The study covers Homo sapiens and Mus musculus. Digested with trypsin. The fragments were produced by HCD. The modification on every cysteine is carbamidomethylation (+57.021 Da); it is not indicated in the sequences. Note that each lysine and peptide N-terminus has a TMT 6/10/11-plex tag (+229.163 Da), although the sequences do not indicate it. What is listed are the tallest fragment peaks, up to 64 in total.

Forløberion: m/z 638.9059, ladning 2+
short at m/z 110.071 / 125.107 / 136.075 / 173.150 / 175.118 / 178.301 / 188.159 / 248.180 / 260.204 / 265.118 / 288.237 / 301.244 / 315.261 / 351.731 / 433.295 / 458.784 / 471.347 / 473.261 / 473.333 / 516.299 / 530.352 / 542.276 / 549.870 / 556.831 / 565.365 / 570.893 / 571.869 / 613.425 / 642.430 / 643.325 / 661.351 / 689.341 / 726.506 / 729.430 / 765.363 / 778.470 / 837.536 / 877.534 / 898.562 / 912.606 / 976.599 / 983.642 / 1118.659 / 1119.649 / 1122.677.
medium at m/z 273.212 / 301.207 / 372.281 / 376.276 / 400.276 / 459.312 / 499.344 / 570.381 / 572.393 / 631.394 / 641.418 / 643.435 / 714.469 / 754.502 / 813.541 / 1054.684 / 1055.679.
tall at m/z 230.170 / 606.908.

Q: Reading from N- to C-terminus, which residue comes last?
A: K, that is, lysine.

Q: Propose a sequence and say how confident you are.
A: AVVAALM[Oxidation]K - 0.99

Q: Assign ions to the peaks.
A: y1 (376.276); y5 (778.470); y6 (877.534); y7 (976.599); b1 (301.207); b2 (400.276); b3 (499.344); b4 (570.381); b5 (641.418); b6 (754.502); y2-CH4SO (459.312); y3-CH4SO (572.393); y4-CH4SO (643.435); y5-CH4SO (714.469); y6-CH4SO (813.541); y7-CH4SO (912.606); b7-CH4SO (837.536); a1 (273.212); a2 (372.281); a3 (471.347); a5 (613.425); a6 (726.506); prec-CH4SO²⁺ (606.908); intact tag (230.170)

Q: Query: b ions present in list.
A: b1, b2, b3, b4, b5 and b6.

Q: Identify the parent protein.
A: Signal recognition particle receptor subunit alpha (SRPRA, P08240, Homo sapiens), residues 630 to 637 (shared; other genes: 1).

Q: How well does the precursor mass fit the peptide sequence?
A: Calculated m/z: 638.9068; error: -1.4 ppm.

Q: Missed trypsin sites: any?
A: Missed sites: 0.